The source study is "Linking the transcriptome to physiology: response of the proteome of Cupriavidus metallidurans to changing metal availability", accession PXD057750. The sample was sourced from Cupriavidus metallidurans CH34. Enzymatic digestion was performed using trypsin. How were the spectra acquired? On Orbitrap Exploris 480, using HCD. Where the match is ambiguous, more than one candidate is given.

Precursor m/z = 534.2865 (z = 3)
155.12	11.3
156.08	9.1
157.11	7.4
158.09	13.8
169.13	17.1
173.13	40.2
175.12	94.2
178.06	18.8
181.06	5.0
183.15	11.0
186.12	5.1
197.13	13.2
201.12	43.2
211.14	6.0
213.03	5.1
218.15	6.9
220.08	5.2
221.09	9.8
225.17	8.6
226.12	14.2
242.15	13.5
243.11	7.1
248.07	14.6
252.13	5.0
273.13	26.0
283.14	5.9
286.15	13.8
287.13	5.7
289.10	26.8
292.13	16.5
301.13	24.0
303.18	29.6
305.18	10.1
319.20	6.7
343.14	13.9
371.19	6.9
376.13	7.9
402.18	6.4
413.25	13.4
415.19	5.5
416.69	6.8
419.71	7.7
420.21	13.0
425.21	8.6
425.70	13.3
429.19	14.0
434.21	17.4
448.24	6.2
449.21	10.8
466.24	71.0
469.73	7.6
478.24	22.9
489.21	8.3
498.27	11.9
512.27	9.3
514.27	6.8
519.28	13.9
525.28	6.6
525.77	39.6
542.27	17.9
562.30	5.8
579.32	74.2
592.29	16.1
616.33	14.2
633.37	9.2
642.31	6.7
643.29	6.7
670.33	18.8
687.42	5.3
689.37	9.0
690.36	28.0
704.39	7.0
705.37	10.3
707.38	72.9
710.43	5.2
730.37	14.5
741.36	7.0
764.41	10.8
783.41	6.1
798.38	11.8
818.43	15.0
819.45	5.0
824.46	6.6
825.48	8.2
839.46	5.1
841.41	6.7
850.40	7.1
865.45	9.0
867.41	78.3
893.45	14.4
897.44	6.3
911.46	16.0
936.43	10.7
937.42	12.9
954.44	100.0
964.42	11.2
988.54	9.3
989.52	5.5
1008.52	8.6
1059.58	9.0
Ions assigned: y2 (218.15), y3 (319.20), y4 (448.24), y5 (519.28), y6 (704.39), y7 (818.43), y9 (988.54), y10 (1059.58), b2 (301.13), b4 (429.19), b5 (542.27), b7 (670.33), b8 (783.41), y2-NH3 (201.12), a2 (273.13)
Hits:
- HYGALAGLNK[Carbamidomethyl]AETAK (0.40)